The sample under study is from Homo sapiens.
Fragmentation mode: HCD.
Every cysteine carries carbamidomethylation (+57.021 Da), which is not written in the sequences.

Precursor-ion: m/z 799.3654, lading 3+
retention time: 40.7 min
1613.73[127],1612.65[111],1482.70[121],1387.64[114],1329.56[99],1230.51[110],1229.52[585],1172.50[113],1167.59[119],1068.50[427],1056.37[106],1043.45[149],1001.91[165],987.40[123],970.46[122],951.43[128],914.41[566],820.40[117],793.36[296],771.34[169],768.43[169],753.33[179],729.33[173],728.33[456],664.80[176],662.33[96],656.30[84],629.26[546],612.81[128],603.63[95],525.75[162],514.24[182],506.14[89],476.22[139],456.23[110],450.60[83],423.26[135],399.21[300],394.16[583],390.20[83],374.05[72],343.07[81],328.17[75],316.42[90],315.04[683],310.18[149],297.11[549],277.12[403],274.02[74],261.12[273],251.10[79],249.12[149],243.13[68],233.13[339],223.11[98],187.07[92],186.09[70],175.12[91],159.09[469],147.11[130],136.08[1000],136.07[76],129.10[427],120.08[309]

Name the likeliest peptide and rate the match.
EGQGDRQPTVVGEEWVDDHSR
Assignment confidence: very high, 99%
Other possibilities: -

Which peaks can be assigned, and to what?
m/z 159.09: imm. W
m/z 175.12: y1
m/z 186.09: internal-GQ
m/z 187.07: b2
m/z 399.21: y3
m/z 476.22: b9-H2O^2
m/z 514.24: y4
m/z 525.75: b10-H2O^2
m/z 612.81: b12^2
m/z 629.26: y5
m/z 664.80: y11^2
m/z 728.33: y6
m/z 753.33: b7-H2O
m/z 771.34: b7
m/z 793.36: p-H2O^3
m/z 914.41: y7
m/z 951.43: b9-H2O
m/z 1043.45: y8
m/z 1068.50: b10
m/z 1172.50: y9
m/z 1229.52: y10

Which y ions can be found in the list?
y1, y3, y4, y5, y6, y7, y8, y9, y10 and y11.

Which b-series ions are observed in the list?
b2, b7, b10 and b12.

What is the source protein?
Cornulin (CRNN, Q9UBG3), residues 428 to 448.